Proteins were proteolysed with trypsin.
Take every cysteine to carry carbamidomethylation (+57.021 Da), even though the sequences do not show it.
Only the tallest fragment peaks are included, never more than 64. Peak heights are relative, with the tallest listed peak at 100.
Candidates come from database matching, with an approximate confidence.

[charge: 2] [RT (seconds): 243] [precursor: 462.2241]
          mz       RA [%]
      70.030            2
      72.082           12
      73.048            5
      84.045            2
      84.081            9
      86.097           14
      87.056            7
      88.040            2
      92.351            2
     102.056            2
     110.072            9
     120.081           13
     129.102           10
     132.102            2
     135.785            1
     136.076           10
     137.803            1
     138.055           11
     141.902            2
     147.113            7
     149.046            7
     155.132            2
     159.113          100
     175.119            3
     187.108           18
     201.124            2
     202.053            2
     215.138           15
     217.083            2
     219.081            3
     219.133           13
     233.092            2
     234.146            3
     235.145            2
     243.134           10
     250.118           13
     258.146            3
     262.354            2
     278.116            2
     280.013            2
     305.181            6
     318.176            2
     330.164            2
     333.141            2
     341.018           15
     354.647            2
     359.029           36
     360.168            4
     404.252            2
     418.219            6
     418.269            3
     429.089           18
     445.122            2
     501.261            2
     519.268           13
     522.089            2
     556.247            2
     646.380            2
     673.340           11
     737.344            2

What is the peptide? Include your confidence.
SVAM(ox)TGWR
Confidence: very high, 99%

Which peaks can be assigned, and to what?
72.082 is Imm-V; 159.113 is a2+; 175.119 is y1+; 187.108 is b2+; 258.146 is b3+; 360.168 is y6-H2O++; 418.219 is y3+; 501.261 is y4-H2O+; 519.268 is y4+; 673.340 is y6-CH4SO+; 737.344 is y6+

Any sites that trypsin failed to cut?
No.

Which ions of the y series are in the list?
y1, y3, y4 and y6.